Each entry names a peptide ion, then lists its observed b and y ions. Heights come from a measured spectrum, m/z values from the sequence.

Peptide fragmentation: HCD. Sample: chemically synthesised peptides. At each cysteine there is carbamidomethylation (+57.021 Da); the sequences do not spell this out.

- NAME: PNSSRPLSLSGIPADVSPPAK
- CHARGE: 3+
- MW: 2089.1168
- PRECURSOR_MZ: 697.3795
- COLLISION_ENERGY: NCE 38
Ion m/z    abundance  annotation
================================
147.113    2284       y1
212.103    558        b2
299.135    282        b3
315.203    1492       y3
412.255    9999       y4
420.222    745        b8++
441.240    1794       y9++
476.764    430        b9++
499.287    2035       y5
542.268    577        b5
598.356    871        y6
713.383    1460       y7
752.405    396        b7
784.420    1605       y8
839.437    954        b8
881.473    3227       y9
1096.575   3984       b11
1209.659   783        b12

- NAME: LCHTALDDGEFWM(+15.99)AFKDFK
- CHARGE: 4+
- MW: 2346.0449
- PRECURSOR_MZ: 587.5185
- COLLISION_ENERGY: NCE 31
Ion m/z    abundance  annotation
================================
147.113    2734       y1
256.618    709        b4++
274.122    228        b2
292.136    1581       b5++
294.181    9999       y2
348.679    384        b6++
378.208    135        y6++
406.192    1880       b7++
409.208    1490       y3
411.181    1590       b3
412.535    629        y9+++
451.726    778        y7++
463.705    680        b8++
492.216    460        b9++
512.229    1511       b4
537.303    1365       y4
544.765    2617       y8++
583.266    7270       b5
618.299    4033       y9++
682.821    956        y10++
684.372    1720       y5
696.350    1642       b6
711.332    3195       y11++
745.328    197        y18+++
755.409    3405       y6
768.845    2184       y12++
811.377    1172       b7
826.359    2165       y13++
882.901    362        y14++
902.444    1961       y7
926.404    596        b8
983.425    765        b9
1088.523   842        y8
1112.468   612        b10
1235.592   471        y9

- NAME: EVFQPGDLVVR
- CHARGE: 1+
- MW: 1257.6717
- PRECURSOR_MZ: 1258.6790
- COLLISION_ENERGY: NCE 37
Ion m/z    abundance  annotation
================================
175.119    5971       y1
229.118    2988       b2
274.187    684        y2
373.256    945        y3
376.187    943        b3
486.340    9999       y4
504.245    696        b4
601.367    608        y5
755.441    2240       y7
883.500    259        y8
886.430    273        b8
1030.568   326        y9
1129.636   1008       y10